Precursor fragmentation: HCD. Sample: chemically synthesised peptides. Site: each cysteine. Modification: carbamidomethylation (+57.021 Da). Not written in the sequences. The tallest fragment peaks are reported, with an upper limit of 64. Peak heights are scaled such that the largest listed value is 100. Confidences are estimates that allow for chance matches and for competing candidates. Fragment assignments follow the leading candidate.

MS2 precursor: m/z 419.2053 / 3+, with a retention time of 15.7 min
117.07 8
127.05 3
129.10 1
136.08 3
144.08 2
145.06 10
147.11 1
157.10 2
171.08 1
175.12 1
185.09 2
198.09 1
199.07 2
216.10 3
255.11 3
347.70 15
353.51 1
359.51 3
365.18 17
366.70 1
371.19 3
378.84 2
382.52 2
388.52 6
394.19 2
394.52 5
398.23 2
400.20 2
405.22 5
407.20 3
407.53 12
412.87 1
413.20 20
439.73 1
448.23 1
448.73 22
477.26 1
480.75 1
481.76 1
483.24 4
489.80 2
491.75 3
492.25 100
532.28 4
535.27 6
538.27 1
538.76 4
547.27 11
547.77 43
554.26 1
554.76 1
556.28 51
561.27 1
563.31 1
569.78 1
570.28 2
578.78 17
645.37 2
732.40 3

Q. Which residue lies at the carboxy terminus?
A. R, arginine.

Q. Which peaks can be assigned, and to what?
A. 175.12 (y1+ +R); 347.70 (y5++); 405.22 (y6++ +D); 448.73 (y7++ +S); 492.25 (y8++ +S); 556.28 (y9++ +Q); 371.19 (y9+++); 400.20 (y10+++ +S); 145.06 (b2+ +GS); 477.26 (y3-NH3+); 439.73 (y7-H2O++); 483.24 (y8-H2O++); 547.27 (y9-H2O++); 547.77 (y9-NH3++); 127.05 (b2-H2O+); 255.11 (b3-H2O+); 117.07 (a2+); 413.20 (parent-H2O+++); 198.09 (internal SQ-H2O); 216.10 (internal SQ); 136.08 (imm. Y)

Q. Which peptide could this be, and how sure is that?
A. GSQSSDSIRYR (confidence 99%)